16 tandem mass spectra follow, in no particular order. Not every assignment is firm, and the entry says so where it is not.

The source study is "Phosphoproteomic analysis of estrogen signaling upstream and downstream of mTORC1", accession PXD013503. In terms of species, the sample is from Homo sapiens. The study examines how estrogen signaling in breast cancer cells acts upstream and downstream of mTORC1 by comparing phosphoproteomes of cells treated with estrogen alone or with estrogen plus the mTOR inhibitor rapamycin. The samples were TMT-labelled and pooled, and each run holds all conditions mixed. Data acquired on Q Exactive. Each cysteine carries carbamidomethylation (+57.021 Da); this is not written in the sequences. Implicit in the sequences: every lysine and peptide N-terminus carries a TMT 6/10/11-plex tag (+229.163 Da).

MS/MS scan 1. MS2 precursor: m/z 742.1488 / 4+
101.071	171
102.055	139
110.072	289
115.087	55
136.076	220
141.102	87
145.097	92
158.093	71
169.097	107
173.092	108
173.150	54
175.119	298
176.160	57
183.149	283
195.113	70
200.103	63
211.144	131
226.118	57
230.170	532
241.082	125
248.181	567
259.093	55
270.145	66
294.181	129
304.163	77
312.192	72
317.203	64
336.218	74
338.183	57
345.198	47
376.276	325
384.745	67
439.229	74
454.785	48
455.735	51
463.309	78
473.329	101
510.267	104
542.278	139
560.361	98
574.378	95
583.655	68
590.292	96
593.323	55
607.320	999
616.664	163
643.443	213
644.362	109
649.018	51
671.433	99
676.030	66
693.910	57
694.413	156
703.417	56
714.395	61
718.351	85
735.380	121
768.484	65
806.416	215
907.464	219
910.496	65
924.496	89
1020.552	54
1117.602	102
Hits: no reliable match

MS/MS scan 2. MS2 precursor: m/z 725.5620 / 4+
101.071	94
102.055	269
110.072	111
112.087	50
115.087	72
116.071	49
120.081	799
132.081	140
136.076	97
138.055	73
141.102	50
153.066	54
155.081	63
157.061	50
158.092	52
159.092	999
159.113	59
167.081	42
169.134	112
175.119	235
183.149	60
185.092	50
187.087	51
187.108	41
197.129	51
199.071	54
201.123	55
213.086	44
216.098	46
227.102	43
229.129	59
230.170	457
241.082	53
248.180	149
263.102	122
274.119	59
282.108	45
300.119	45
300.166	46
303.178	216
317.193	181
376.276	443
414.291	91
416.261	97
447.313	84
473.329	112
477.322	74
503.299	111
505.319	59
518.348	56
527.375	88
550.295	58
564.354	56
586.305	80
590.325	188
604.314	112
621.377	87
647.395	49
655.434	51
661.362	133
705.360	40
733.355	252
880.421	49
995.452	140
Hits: no peptide assigned

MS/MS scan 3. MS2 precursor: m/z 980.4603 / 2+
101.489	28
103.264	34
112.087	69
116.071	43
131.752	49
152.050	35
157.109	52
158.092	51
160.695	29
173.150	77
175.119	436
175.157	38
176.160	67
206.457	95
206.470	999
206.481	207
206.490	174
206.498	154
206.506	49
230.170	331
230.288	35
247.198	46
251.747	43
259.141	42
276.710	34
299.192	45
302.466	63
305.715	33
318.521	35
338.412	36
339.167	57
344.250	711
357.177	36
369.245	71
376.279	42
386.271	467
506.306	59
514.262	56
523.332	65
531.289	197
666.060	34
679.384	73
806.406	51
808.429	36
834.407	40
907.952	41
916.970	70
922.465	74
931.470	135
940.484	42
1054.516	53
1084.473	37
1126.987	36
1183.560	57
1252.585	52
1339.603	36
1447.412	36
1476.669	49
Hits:
1) RHSS(ph)ETFSSTPSATR (high, 90%)
2) RHS(ph)SETFSSTPSATR (very low, 5%)
Positional isomers that this scan does not fully resolve.
Chemical formula: C75[13C]4H128N24[15N]O31P
Order taken from the database: S3-S4, T6-F7, S8-T10, P11-T14
Peak labels (best match):
101.489	28 "?"
103.264	34 "?"
112.087	69 "Imm-R-17"
116.071	43 "?"
131.752	49 "?"
152.050	35 "?"
157.109	52 "y1-18"
158.092	51 "y1-17"
160.695	29 "?"
173.150	77 "?"
175.119	436 "y1"
175.157	38 "?"
176.160	67 "?"
206.457	95 "?"
206.470	999 "?"
206.481	207 "?"
206.490	174 "?"
206.498	154 "?"
206.506	49 "?"
230.170	331 "tag ion"
230.288	35 "?"
247.198	46 "?"
251.747	43 "?"
259.141	42 "y2-17"
276.710	34 "?"
299.192	45 "?"
302.466	63 "?"
305.715	33 "?"
318.521	35 "?"
338.412	36 "?"
339.167	57 "?"
344.250	711 "?"
357.177	36 "int. TPSA"
369.245	71 "?"
376.279	42 "?"
386.271	467 "b1"
506.306	59 "b2-17"
514.262	56 "y5-17"
523.332	65 "b2"
531.289	197 "y5"
666.060	34 "?"
679.384	73 "b4-98"
806.406	51 "y8"
808.429	36 "b5-98"
834.407	40 "?"
907.952	41 "?"
916.970	70 "?"
922.465	74 "?"
931.470	135 "precursor-98(2+)"
940.484	42 "?"
1054.516	53 "y10"
1084.473	37 "?"
1126.987	36 "?"
1183.560	57 "y11"
1252.585	52 "y12-98"
1339.603	36 "y13-98"
1447.412	36 "?"
1476.669	49 "y14-98"

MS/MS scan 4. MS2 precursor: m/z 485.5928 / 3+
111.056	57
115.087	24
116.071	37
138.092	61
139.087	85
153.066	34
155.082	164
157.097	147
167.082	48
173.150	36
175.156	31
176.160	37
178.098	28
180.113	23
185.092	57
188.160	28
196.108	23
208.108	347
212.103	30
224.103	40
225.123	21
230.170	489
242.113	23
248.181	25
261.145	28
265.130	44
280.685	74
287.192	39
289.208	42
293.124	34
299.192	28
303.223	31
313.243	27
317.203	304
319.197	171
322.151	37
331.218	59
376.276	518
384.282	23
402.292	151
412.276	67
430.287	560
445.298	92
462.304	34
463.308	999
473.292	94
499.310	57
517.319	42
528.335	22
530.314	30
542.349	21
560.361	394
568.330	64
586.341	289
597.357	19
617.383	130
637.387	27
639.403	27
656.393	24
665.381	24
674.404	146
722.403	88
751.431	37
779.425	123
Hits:
1) SLSS(ph)PGGPSK (very high, 98%)
Chemical formula: C54[13C]8H106N13[15N]2O22P
Order taken from the database: S4-P5
Peak labels:
111.056	57 "?"
115.087	24 "?"
116.071	37 "?"
138.092	61 "?"
139.087	85 "?"
153.066	34 "?"
155.082	164 "int. PG"
157.097	147 "int. PS-28"
167.082	48 "int. PS-18"
173.150	36 "?"
175.156	31 "?"
176.160	37 "?"
178.098	28 "?"
180.113	23 "?"
185.092	57 "int. PS"
188.160	28 "?"
196.108	23 "?"
208.108	347 "?"
212.103	30 "int. PGG"
224.103	40 "int. GPS-18"
225.123	21 "?"
230.170	489 "tag ion"
242.113	23 "int. GPS"
248.181	25 "?"
261.145	28 "?"
265.130	44 "?"
280.685	74 "y3(2+)"
287.192	39 "?"
289.208	42 "a1"
293.124	34 "?"
299.192	28 "?"
303.223	31 "?"
313.243	27 "?"
317.203	304 "b1"
319.197	171 "?"
322.151	37 "?"
331.218	59 "?"
376.276	518 "y1"
384.282	23 "?"
402.292	151 "a2"
412.276	67 "b2-18"
430.287	560 "b2"
445.298	92 "y2-18"
462.304	34 "?"
463.308	999 "y2"
473.292	94 "?"
499.310	57 "b3-18"
517.319	42 "b3"
528.335	22 "?"
530.314	30 "?"
542.349	21 "y3-18"
560.361	394 "y3"
568.330	64 "?"
586.341	289 "b4-98"
597.357	19 "?"
617.383	130 "y4"
637.387	27 "?"
639.403	27 "?"
656.393	24 "y5-18"
665.381	24 "?"
674.404	146 "y5"
722.403	88 "?"
751.431	37 "?"
779.425	123 "?"

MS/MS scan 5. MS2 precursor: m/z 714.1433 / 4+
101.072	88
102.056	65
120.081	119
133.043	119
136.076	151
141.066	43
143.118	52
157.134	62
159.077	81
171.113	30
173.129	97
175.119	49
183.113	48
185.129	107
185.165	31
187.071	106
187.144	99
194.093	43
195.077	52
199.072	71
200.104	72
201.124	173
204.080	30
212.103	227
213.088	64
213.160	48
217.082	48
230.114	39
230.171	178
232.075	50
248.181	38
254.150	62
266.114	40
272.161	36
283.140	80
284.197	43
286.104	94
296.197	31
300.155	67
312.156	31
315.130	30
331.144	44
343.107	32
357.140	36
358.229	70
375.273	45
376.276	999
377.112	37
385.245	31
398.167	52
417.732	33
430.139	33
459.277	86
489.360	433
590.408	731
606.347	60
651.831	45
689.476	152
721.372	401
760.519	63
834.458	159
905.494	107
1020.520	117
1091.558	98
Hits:
1) QTFDLADAQTVLALSECAVTLK via the M+1 peak (very high, 99%)
Chemical formula: C120[13C]8H212N28[15N]2O40S
Order taken from the database: Q9-C17
Peak labels:
101.072	88 "Imm-Q"
102.056	65 "Imm-E"
120.081	119 "Imm-F"
133.043	119 "Imm-C(cam)"
136.076	151 "?"
141.066	43 "?"
143.118	52 "int. AV-28"
157.134	62 "int. LA-28"
159.077	81 "int. AD-28"
171.113	30 "int. AV"
173.129	97 "int. TV-28"
175.119	49 "?"
183.113	48 "int. TV-18"
185.129	107 "int. LA"
185.165	31 "int. VL-28"
187.071	106 "int. AD"
187.144	99 "?"
194.093	43 "?"
195.077	52 "?"
199.072	71 "int. SE-18"
200.104	72 "int. AQ"
201.124	173 "int. TV"
204.080	30 "int. CA-28"
212.103	227 "int. QT-18"
213.088	64 "?"
213.160	48 "int. VL"
217.082	48 "int. SE"
230.114	39 "int. QT"
230.171	178 "tag ion"
232.075	50 "int. CA"
248.181	38 "?"
254.150	62 "int. ALS-18"
266.114	40 "?"
272.161	36 "int. ALS"
283.140	80 "?"
284.197	43 "int. VLA"
286.104	94 "?"
296.197	31 "?"
300.155	67 "int. DLA"
312.156	31 "?"
315.130	30 "int. DAQ"
331.144	44 "int. CAV"
343.107	32 "?"
357.140	36 "?"
358.229	70 "b1"
375.273	45 "?"
376.276	999 "y1"
377.112	37 "int. SEC"
385.245	31 "int. TVLA"
398.167	52 "?"
417.732	33 "?"
430.139	33 "?"
459.277	86 "b2"
489.360	433 "y2"
590.408	731 "y3"
606.347	60 "b3"
651.831	45 "?"
689.476	152 "y4"
721.372	401 "b4"
760.519	63 "y5"
834.458	159 "b5"
905.494	107 "b6"
1020.520	117 "b7"
1091.558	98 "b8"

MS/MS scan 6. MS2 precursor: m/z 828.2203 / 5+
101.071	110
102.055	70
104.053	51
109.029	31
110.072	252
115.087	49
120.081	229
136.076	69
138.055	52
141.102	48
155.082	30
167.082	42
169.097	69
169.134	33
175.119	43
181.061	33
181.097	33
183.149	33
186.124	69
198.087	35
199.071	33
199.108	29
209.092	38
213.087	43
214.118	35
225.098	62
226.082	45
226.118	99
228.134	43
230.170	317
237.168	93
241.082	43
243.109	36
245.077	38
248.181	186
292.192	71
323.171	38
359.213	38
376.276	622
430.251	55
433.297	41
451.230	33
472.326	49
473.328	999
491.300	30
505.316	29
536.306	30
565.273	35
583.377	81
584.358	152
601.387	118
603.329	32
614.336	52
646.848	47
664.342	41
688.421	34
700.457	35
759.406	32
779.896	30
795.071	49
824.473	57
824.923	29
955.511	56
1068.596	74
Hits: none found

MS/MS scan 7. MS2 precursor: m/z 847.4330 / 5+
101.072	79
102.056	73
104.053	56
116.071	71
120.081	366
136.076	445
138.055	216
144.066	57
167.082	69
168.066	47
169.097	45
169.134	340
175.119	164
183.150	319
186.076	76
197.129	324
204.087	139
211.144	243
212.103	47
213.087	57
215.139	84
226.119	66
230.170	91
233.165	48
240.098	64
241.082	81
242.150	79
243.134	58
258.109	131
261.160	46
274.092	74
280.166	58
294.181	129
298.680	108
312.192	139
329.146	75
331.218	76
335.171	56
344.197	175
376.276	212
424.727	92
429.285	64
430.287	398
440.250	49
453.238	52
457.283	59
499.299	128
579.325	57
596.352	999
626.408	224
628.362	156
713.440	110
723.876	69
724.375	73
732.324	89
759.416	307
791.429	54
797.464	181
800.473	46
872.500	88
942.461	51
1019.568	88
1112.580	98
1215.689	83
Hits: not identified

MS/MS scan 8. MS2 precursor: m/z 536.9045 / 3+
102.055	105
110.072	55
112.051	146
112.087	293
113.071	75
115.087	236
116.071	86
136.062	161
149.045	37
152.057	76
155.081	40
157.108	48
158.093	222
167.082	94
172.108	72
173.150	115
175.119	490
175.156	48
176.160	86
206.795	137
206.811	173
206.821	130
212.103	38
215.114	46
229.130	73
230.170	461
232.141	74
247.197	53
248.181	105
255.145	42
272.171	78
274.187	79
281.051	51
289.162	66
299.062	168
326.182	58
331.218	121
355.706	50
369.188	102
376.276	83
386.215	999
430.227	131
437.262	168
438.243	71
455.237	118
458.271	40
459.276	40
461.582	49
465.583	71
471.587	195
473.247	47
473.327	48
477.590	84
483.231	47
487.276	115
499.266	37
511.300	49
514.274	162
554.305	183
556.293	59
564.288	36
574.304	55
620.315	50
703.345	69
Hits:
1) TS(ph)SSERVS(ph)PGGR (low, 40%)
2) TSS(ph)SERVS(ph)PGGR (very low, 35%)
3) TSSS(ph)ERVS(ph)PGGR (very low, 20%)
Positional isomers that this scan does not fully resolve.
Peak labels (best match):
102.055	105 "Imm-E"
110.072	55 "?"
112.051	146 "?"
112.087	293 "Imm-R-17"
113.071	75 "?"
115.087	236 "?"
116.071	86 "?"
136.062	161 "?"
149.045	37 "?"
152.057	76 "?"
155.081	40 "?"
157.108	48 "y1-18"
158.093	222 "y1-17"
167.082	94 "?"
172.108	72 "?"
173.150	115 "?"
175.119	490 "y1"
175.156	48 "?"
176.160	86 "?"
206.795	137 "?"
206.811	173 "?"
206.821	130 "?"
212.103	38 "int. PGG"
215.114	46 "y2-17"
229.130	73 "?"
230.170	461 "tag ion"
232.141	74 "y2"
247.197	53 "?"
248.181	105 "?"
255.145	42 "?"
272.171	78 "?"
274.187	79 "?"
281.051	51 "?"
289.162	66 "y3"
299.062	168 "?"
326.182	58 "?"
331.218	121 "b1"
355.706	50 "y7-98(2+)"
369.188	102 "y4-17"
376.276	83 "?"
386.215	999 "y4"
430.227	131 "b6-98(2+)"
437.262	168 "?"
438.243	71 "?"
455.237	118 "y5-98"
458.271	40 "?"
459.276	40 "?"
461.582	49 "?"
465.583	71 "?"
471.587	195 "?"
473.247	47 "?"
473.327	48 "?"
477.590	84 "?"
483.231	47 "?"
487.276	115 "b3-98"
499.266	37 "?"
511.300	49 "?"
514.274	162 "?"
554.305	183 "y6-98"
556.293	59 "?"
564.288	36 "?"
574.304	55 "b4-98"
620.315	50 "?"
703.345	69 "b5-98"

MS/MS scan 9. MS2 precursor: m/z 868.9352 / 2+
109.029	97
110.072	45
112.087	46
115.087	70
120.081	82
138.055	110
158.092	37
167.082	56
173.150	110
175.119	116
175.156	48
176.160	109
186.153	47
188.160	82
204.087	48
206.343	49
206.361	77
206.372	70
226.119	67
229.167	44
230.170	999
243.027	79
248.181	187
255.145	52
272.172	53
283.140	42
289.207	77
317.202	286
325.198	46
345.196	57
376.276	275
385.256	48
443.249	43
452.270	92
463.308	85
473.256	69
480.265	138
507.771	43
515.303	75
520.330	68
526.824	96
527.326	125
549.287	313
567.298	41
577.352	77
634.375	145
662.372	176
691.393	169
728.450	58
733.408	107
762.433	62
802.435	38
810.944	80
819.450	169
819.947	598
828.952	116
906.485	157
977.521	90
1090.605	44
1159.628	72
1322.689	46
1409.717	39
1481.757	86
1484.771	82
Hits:
1) SYS(ph)LASGAGGGGSK (very high, 99%)
Chemical formula: C65[13C]8H120N17[15N]2O27P
Order taken from the database: none
Peak labels:
109.029	97 "?"
110.072	45 "?"
112.087	46 "?"
115.087	70 "?"
120.081	82 "?"
138.055	110 "?"
158.092	37 "?"
167.082	56 "?"
173.150	110 "?"
175.119	116 "?"
175.156	48 "?"
176.160	109 "?"
186.153	47 "?"
188.160	82 "?"
204.087	48 "?"
206.343	49 "?"
206.361	77 "?"
206.372	70 "?"
226.119	67 "?"
229.167	44 "?"
230.170	999 "tag ion"
243.027	79 "?"
248.181	187 "?"
255.145	52 "?"
272.172	53 "?"
283.140	42 "?"
289.207	77 "a1"
317.202	286 "b1"
325.198	46 "?"
345.196	57 "?"
376.276	275 "y1"
385.256	48 "?"
443.249	43 "?"
452.270	92 "a2"
463.308	85 "y2"
473.256	69 "?"
480.265	138 "b2"
507.771	43 "?"
515.303	75 "?"
520.330	68 "y3"
526.824	96 "?"
527.326	125 "?"
549.287	313 "b3-98"
567.298	41 "?"
577.352	77 "y4"
634.375	145 "y5"
662.372	176 "b4-98"
691.393	169 "y6"
728.450	58 "?"
733.408	107 "b5-98"
762.433	62 "y7"
802.435	38 "?"
810.944	80 "?"
819.450	169 "y8"
819.947	598 "precursor-98(2+)"
828.952	116 "?"
906.485	157 "y9"
977.521	90 "y10"
1090.605	44 "y11"
1159.628	72 "y12-98"
1322.689	46 "y13-98"
1409.717	39 "?"
1481.757	86 "?"
1484.771	82 "?"

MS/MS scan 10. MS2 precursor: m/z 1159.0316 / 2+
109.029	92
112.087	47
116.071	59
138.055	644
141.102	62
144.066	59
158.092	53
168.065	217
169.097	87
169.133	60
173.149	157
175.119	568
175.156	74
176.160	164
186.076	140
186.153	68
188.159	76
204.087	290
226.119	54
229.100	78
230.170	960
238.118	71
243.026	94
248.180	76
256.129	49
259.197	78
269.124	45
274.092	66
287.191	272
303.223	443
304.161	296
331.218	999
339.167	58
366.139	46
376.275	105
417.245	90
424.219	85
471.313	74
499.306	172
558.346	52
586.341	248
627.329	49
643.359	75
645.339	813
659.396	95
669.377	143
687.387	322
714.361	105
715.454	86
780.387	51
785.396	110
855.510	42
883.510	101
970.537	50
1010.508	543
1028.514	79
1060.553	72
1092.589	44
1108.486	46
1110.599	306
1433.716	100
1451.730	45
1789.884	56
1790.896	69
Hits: unassigned

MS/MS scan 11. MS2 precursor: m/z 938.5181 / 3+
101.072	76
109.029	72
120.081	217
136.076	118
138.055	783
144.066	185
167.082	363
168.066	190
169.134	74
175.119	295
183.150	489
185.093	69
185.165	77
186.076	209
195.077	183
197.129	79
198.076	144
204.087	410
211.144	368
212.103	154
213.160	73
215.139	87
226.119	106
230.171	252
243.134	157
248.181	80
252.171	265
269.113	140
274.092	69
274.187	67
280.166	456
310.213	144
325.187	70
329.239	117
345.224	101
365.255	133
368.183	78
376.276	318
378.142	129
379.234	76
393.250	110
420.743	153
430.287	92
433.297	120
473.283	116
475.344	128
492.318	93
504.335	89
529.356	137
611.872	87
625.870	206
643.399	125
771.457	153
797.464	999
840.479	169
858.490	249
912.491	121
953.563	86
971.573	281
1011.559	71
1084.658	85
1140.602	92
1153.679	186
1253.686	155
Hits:
1) VTVNQSLLS(ph)PLVLEVDPNIQAVR (very high, 99%)
Chemical formula: C119[13C]4H211N31[15N]O40P
Order taken from the database: S9-V12, P17-I19
Peak labels:
101.072	76 "Imm-Q"
109.029	72 "?"
120.081	217 "?"
136.076	118 "?"
138.055	783 "?"
144.066	185 "?"
167.082	363 "?"
168.066	190 "?"
169.134	74 "?"
175.119	295 "y1"
183.150	489 "?"
185.093	69 "?"
185.165	77 "?"
186.076	209 "?"
195.077	183 "?"
197.129	79 "?"
198.076	144 "?"
204.087	410 "?"
211.144	368 "?"
212.103	154 "?"
213.160	73 "?"
215.139	87 "?"
226.119	106 "?"
230.171	252 "tag ion"
243.134	157 "?"
248.181	80 "?"
252.171	265 "?"
269.113	140 "?"
274.092	69 "?"
274.187	67 "y2"
280.166	456 "?"
310.213	144 "int. PLV"
325.187	70 "int. PNI"
329.239	117 "b1"
345.224	101 "y3"
365.255	133 "?"
368.183	78 "?"
376.276	318 "?"
378.142	129 "int. LS(ph)P"
379.234	76 "?"
393.250	110 "?"
420.743	153 "?"
430.287	92 "b2"
433.297	120 "?"
473.283	116 "y4"
475.344	128 "?"
492.318	93 "?"
504.335	89 "?"
529.356	137 "b3"
611.872	87 "?"
625.870	206 "?"
643.399	125 "b4"
771.457	153 "b5"
797.464	999 "y7"
840.479	169 "b6-18"
858.490	249 "b6"
912.491	121 "y8"
953.563	86 "b7-18"
971.573	281 "b7"
1011.559	71 "y9"
1084.658	85 "b8"
1140.602	92 "y10"
1153.679	186 "b9-98"
1253.686	155 "y11"

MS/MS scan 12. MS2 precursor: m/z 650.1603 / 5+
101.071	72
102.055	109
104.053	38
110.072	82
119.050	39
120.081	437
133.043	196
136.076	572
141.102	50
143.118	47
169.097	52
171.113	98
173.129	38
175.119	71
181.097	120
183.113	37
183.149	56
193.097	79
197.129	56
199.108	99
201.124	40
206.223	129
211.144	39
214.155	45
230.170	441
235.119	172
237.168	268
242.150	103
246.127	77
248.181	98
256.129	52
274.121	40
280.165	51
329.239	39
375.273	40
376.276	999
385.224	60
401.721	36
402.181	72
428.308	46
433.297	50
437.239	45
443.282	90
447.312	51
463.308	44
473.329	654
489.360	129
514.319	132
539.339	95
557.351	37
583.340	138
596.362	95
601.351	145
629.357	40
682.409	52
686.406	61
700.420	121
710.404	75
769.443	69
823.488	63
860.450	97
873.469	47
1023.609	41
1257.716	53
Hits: no confident match

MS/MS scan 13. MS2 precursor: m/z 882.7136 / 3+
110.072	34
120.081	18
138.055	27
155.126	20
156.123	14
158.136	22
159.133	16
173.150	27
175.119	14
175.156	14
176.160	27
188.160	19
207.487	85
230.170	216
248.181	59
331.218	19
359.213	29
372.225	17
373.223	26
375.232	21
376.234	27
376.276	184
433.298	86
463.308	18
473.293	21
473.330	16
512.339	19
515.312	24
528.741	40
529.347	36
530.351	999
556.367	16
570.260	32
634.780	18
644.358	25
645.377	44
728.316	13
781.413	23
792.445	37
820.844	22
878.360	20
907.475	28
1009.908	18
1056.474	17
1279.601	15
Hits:
1) EREHCDT(ph)EGEADDFDPGK via the M+1 peak (very high, 99%)
Chemical formula: C100[13C]8H164N27[15N]2O44PS
Order taken from the database: C5-D6, T7-E8, G9-D12
Peak labels:
110.072	34 "Imm-H"
120.081	18 "Imm-F"
138.055	27 "?"
155.126	20 "?"
156.123	14 "?"
158.136	22 "?"
159.133	16 "?"
173.150	27 "?"
175.119	14 "?"
175.156	14 "?"
176.160	27 "?"
188.160	19 "?"
207.487	85 "?"
230.170	216 "tag ion"
248.181	59 "?"
331.218	19 "a1"
359.213	29 "b1"
372.225	17 "?"
373.223	26 "?"
375.232	21 "?"
376.234	27 "?"
376.276	184 "y1"
433.298	86 "y2"
463.308	18 "?"
473.293	21 "?"
473.330	16 "?"
512.339	19 "y3-18"
515.312	24 "b2"
528.741	40 "b6(2+)"
529.347	36 "?"
530.351	999 "y3"
556.367	16 "?"
570.260	32 "b7-98(2+)"
634.780	18 "b8-98(2+)"
644.358	25 "b3"
645.377	44 "y4"
728.316	13 "?"
781.413	23 "b4"
792.445	37 "y5"
820.844	22 "b12-98(2+)"
878.360	20 "b13-98(2+)"
907.475	28 "y6"
1009.908	18 "?"
1056.474	17 "b6"
1279.601	15 "y10"

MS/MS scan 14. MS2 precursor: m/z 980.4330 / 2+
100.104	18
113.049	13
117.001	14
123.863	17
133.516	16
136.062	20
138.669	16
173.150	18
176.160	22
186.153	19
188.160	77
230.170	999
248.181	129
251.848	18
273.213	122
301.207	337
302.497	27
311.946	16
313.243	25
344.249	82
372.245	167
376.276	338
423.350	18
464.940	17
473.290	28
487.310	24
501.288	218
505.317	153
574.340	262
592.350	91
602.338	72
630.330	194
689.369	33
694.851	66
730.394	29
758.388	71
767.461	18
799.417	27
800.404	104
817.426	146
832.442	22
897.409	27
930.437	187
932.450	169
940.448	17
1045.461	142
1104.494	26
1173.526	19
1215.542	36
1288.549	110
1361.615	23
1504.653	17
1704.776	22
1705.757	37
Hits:
1) S(ph)SSTRSDMQQS(ph)K (low, 40%)
2) SS(ph)STRSDMQQS(ph)K (very low, 20%)
3) SSS(ph)TRSDMQQS(ph)K (very low, 15%)
4) SSSTRS(ph)DMQQS(ph)K (very low, 10%)
Positional isomers that this scan does not fully resolve.
Peak labels (best match):
100.104	18 "?"
113.049	13 "?"
117.001	14 "?"
123.863	17 "?"
133.516	16 "?"
136.062	20 "?"
138.669	16 "?"
173.150	18 "?"
176.160	22 "?"
186.153	19 "?"
188.160	77 "?"
230.170	999 "tag ion"
248.181	129 "?"
251.848	18 "?"
273.213	122 "?"
301.207	337 "?"
302.497	27 "?"
311.946	16 "?"
313.243	25 "?"
344.249	82 "?"
372.245	167 "?"
376.276	338 "y1"
423.350	18 "?"
464.940	17 "?"
473.290	28 "?"
487.310	24 "?"
501.288	218 "?"
505.317	153 "?"
574.340	262 "?"
592.350	91 "?"
602.338	72 "?"
630.330	194 "?"
689.369	33 "?"
694.851	66 "?"
730.394	29 "b5-98"
758.388	71 "?"
767.461	18 "?"
799.417	27 "?"
800.404	104 "?"
817.426	146 "b6-98"
832.442	22 "y5-98"
897.409	27 "b6-18"
930.437	187 "y5"
932.450	169 "b7-98"
940.448	17 "?"
1045.461	142 "y6"
1104.494	26 "?"
1173.526	19 "?"
1215.542	36 "?"
1288.549	110 "?"
1361.615	23 "?"
1504.653	17 "?"
1704.776	22 "?"
1705.757	37 "?"
Likely interfering peptide: AAEEQGDDQDS(ph)EK/2 at m/z 980.43, with b2 372.245, b3 501.288, y2 505.317, b4 630.330, b5 758.388, b9 1173.526, b10 1288.549

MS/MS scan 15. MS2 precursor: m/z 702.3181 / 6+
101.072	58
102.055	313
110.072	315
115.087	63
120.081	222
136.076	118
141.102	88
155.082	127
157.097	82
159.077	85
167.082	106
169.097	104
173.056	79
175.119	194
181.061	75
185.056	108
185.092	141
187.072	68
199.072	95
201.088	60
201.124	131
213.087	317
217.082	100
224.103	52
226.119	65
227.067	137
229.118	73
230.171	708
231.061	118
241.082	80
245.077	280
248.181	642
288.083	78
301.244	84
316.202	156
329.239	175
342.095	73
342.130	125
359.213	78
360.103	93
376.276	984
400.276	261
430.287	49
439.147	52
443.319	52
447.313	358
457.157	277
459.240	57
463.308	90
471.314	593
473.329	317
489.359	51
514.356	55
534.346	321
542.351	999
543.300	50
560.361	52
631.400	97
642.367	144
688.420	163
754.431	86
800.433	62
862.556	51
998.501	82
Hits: none found

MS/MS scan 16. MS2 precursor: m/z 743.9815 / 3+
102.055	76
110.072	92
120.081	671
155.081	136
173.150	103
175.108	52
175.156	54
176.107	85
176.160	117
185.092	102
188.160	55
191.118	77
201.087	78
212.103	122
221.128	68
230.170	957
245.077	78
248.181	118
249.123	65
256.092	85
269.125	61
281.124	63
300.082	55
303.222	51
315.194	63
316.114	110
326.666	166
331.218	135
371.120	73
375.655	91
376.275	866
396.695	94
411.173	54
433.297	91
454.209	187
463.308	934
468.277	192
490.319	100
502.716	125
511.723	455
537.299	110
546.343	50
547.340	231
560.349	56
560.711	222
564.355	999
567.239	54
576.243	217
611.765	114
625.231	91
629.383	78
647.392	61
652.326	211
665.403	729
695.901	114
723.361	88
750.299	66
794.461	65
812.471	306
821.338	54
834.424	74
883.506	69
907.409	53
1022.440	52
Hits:
1) THS(ph)DAS(ph)DDEAFTTSK (very high, 99%)
Chemical formula: C81[13C]8H140N20[15N]2O40P2
Order taken from the database: S3-D4, S6-E9
Peak labels:
102.055	76 "Imm-E"
110.072	92 "Imm-H"
120.081	671 "Imm-F"
155.081	136 "?"
173.150	103 "?"
175.108	52 "?"
175.156	54 "?"
176.107	85 "?"
176.160	117 "?"
185.092	102 "?"
188.160	55 "?"
191.118	77 "?"
201.087	78 "int. EA"
212.103	122 "?"
221.128	68 "int. FT-28"
230.170	957 "tag ion"
245.077	78 "int. DE"
248.181	118 "?"
249.123	65 "int. FT"
256.092	85 "?"
269.125	61 "?"
281.124	63 "?"
300.082	55 "?"
303.222	51 "a1"
315.194	63 "?"
316.114	110 "int. DEA"
326.666	166 "b4-98(2+)"
331.218	135 "b1"
371.120	73 "?"
375.655	91 "b4(2+)"
376.275	866 "y1"
396.695	94 "?"
411.173	54 "b5(2+)"
433.297	91 "?"
454.209	187 "?"
463.308	934 "y2"
468.277	192 "b2"
490.319	100 "?"
502.716	125 "?"
511.723	455 "?"
537.299	110 "b3-98"
546.343	50 "y3-18"
547.340	231 "?"
560.349	56 "?"
560.711	222 "b8-98(2+)"
564.355	999 "y3"
567.239	54 "?"
576.243	217 "?"
611.765	114 "?"
625.231	91 "b9-98(2+)"
629.383	78 "?"
647.392	61 "y4-18"
652.326	211 "b4-98"
665.403	729 "y4"
695.901	114 "?"
723.361	88 "b5-98"
750.299	66 "b4"
794.461	65 "y5-18"
812.471	306 "y5"
821.338	54 "b5"
834.424	74 "?"
883.506	69 "y6"
907.409	53 "?"
1022.440	52 "?"